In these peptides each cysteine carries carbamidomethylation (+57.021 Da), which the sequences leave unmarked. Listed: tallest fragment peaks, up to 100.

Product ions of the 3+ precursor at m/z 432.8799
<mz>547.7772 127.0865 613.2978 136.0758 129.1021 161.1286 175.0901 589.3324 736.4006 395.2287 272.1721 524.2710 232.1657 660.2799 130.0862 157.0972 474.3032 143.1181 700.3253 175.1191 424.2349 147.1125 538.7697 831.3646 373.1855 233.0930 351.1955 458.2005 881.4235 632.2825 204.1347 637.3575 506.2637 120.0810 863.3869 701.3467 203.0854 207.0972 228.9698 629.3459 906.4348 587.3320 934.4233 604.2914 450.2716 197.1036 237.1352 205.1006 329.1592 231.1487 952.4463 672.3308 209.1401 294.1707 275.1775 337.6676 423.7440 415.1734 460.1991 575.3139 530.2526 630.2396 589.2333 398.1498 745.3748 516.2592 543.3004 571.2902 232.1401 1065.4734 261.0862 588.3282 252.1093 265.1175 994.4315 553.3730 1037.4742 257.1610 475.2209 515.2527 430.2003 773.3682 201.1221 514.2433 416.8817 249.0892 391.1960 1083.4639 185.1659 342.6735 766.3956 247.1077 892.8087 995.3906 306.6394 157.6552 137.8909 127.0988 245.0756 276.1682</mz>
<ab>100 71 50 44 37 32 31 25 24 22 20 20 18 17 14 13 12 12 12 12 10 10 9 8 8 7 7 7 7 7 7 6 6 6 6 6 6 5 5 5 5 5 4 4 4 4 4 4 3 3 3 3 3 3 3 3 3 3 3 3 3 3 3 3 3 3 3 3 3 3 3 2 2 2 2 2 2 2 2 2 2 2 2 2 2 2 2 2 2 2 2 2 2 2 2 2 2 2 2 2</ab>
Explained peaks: -
ID: unknown
Precursor neutral mass: 1295.618 Da

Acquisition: Sample conditions: organism: Metallosphaera javensis; material: whole cells; treatment: none (host monoculture). The digesting enzyme was trypsin. Setup: Orbitrap Exploris 480, HCD.